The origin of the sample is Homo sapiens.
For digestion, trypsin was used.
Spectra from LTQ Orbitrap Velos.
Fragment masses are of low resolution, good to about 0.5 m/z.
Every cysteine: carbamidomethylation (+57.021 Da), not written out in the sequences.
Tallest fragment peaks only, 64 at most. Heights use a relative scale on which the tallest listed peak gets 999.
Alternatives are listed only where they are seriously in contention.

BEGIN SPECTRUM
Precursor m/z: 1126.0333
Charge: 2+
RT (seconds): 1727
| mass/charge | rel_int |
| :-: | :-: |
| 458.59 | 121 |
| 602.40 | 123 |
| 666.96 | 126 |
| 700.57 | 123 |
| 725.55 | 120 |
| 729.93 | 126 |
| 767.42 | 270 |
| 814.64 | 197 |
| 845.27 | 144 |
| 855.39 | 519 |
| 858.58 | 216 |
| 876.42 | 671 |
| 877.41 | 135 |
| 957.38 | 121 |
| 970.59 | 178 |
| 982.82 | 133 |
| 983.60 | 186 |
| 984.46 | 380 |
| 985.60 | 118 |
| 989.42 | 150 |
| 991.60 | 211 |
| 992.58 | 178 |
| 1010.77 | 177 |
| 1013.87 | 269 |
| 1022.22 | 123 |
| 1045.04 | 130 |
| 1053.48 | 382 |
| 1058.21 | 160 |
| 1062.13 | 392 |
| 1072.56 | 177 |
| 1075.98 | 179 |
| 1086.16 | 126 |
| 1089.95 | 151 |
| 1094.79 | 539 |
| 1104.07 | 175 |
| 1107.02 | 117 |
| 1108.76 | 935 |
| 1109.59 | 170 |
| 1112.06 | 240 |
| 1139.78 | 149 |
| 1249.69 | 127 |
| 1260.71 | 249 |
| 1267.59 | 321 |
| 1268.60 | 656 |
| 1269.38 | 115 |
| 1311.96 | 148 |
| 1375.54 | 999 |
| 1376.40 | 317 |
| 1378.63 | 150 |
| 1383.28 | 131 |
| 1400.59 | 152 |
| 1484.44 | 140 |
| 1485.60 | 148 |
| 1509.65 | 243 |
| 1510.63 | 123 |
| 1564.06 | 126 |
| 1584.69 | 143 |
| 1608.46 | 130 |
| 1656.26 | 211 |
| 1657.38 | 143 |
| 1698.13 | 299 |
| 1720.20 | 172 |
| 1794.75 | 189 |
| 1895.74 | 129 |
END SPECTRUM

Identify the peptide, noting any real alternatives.
HAEEKFIEFEDSQEQEKK (prob. 99%)

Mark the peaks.
b7+ (855.39) | y7+ (876.42) | y7+ isotope (877.41) | y15++ (957.38) | b8+ (984.46) | b8+ isotope (985.60) | y8+ (991.60) | y16++ (1022.22) | b10+ (1260.71) | y10+ (1267.59) | b11+ (1375.54) | b11+ isotope (1376.40) | y11-H2O+ (1378.63) | y12+ (1509.65) | y12+ isotope (1510.63)